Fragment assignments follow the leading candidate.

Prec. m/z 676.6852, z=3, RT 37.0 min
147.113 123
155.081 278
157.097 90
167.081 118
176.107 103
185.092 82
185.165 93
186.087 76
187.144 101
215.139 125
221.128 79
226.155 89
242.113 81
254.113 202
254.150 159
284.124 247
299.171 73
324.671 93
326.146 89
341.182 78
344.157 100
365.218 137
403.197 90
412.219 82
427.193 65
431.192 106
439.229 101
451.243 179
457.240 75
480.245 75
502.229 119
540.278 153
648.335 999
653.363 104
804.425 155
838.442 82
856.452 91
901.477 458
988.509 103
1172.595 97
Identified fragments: 147.11 [y1 +K]; 365.22 [y3 +FA]; 480.25 [y4 +D]; 648.34 [y6 +PA]; 324.67 [y6²⁺]; 804.43 [y8 +GV]; 901.48 [y9 +P]; 451.24 [y9²⁺]; 988.51 [y10 +S]; 1172.60 [y12 +PS]; 344.16 [b5]; 457.24 [b6 +L]; 856.45 [b10]; 326.15 [b5-H2O]; 439.23 [b6-H2O]; 540.28 [b7-H2O]; 653.36 [b8-H2O]; 838.44 [b10-H2O]; 155.08 [internal PG]; 157.10 [internal GV]; 167.08 [internal PS-H2O]; 185.09 [internal PS]; 186.09 [internal GQ]; 187.14 [internal LT-CO]; 215.14 [internal LT]; 242.11 [internal SPG]; 254.15 [internal PGV]; 284.12 [internal PAD]; 299.17 [internal LGQ]; 341.18 [internal SPGV]; 431.19 [internal PADF]; 502.23 [internal PADFA]
Candidate: AGSGALTLGQPSSPGVPADFAK (90%)
Modifications: none
Elemental formula: C89H142N24O30
Monoisotopic mass: 2027.0324 Da
Precursor error: +0.7 ppm
Backbone bonds with an ion: 10 of 21
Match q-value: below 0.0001

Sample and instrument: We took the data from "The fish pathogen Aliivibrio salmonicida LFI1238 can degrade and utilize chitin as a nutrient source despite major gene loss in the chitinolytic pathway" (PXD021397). Organism: Aliivibrio salmonicida LFI1238. The sample: strain: LFI1238; medium: minimal medium with 1% beta-chitin as sole carbon source; time: mid-exponential phase. Proteolysis was carried out with trypsin. Measured on Q Exactive (HCD).